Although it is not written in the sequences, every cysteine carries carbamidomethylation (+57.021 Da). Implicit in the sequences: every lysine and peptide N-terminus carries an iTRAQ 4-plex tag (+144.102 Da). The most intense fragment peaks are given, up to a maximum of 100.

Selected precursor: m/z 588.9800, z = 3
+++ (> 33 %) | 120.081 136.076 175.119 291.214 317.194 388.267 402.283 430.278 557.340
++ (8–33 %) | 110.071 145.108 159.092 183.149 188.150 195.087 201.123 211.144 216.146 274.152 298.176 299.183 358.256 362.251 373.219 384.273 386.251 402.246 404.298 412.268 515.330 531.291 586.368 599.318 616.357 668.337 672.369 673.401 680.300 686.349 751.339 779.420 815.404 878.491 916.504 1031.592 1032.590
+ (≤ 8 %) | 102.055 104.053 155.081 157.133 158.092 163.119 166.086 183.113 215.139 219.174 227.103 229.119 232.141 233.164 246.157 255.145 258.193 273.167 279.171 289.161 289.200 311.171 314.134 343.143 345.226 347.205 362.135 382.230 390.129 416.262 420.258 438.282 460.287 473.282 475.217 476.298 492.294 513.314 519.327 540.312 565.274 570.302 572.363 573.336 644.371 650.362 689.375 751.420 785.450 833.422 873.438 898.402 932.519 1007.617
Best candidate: EVPESFFIDPLTAR
Assignment confidence: 99%
Elemental formula: C79[13C]3H125N18[15N]O24; Matched intensity: 30%; Backbone bonds with an ion: 12 of 13; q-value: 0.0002; From protein: Dynein regulatory complex subunit 7 (Drc7, Q6V3W6); Observed mass: 1763.918 Da; Order not fixed by the main ion series: P3-E4
Interpreted peaks: 102.06 imm. E; 120.08 imm. F; 145.11 tag ion; 158.09 y1-17; 175.12 y1; 246.16 y2; 274.15 b1; 279.17 y5(2+); 314.13 internal-PES; 345.23 a2; 347.21 y3; 373.22 b2; 460.29 y4; 531.29 y9-18(2+); 540.31 y5-17; 557.34 y5; 599.32 b4; 668.34 b5-18; 672.37 y6; 686.35 b5; 785.45 y7; 815.40 b6-18; 833.42 b6; 932.52 y8

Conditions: Sample species: Mus musculus. Experimental condition: material: sperm; itraq mix: Cmtm4 knockout and wild type. The protein sample was treated with trypsin for digestion. The data come from Q Exactive.